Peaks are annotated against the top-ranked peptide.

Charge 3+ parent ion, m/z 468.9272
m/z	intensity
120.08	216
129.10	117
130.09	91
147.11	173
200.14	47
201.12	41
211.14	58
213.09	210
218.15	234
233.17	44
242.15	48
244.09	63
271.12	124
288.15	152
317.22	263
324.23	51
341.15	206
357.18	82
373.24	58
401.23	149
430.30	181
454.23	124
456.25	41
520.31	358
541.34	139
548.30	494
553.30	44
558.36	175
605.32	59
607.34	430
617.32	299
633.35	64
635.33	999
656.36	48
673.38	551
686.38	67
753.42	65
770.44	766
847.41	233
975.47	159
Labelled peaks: y1 147.11; y2 218.15; y3 317.22; y4 430.30; y5 558.36; y6 673.38; y7 770.44; b2 288.15; b3 401.23; b3++ 201.12; b4 548.30; b5 635.33; b7 847.41; b8 975.47; y1-H2O 129.10; y1-NH3 130.09; y2-H2O 200.14; y5-NH3 541.34; y6-NH3 656.36; y7-NH3 753.42; b2-NH3 271.12; b5-H2O 617.32; a3 373.24; a4 520.31; a5 607.34; int. PD 213.09; int. QI 242.15; int. DQ 244.09; int. PDQ 341.15; int. DQI 357.18; int. PDQI 454.23; int. DQIV 456.25; int. PDQIV 553.30; F immonium 120.08
Likeliest peptide: MRIFSPDQIVAK - confident
Molecular formula: C63H105N17O17S | Calculated monoisotopic mass: 1403.7595 Da | Share of listed intensity explained: 96% | Bonds covered: 10 of 11 | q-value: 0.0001 | Order taken from the database: M1-R2

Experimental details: Species listed for the study: Spodoptera frugiperda and Trichoplusia ni. enzyme=trypsin. Processing: isotope clusters collapsed and converted to charge 1; other peaks left as measured.